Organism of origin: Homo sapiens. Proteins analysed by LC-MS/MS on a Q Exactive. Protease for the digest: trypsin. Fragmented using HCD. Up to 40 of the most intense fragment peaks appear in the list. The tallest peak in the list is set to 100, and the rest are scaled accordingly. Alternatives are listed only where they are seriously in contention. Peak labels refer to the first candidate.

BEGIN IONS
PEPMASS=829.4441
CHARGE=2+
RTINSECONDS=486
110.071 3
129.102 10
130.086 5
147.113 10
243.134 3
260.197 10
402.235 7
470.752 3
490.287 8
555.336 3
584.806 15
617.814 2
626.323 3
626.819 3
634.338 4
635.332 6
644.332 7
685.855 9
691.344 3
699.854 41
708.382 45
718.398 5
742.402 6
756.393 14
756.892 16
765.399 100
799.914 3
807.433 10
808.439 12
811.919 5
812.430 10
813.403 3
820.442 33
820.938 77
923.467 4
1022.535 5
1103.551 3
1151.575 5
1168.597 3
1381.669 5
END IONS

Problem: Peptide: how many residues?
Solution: Length: 13 residues.

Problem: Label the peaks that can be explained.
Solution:
y1 +K 147.113
y2 +L 260.197
y4 +TE 490.287
y6 +VE 718.398
y9 +QQE 1103.551
y11^2 +RR 708.382
b2 +IE 243.134
b4 +RR 555.336
b7^2 +QQE 470.752
b9 +VE 1168.597
b9^2 584.806
b10^2 +T 635.332
b11^2 +E 699.854
b12^2 +L 756.393
y1-18 129.102
y1-17 130.086
b7-17 923.467
b8-17 1022.535
b9-17 1151.575
b10-18^2 626.323
b10-17^2 626.819
b11-17 1381.669
b11-17^2 691.344
prec-18^2 820.442
prec-17^2 820.938
b12^2 13C 756.892

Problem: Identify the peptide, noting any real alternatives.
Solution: IERRQQEVETELK, probability 0.99

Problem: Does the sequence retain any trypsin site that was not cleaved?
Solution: 2, namely after R3 and R4.

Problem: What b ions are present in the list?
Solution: b2, b4, b7, b9, b10, b11 and b12.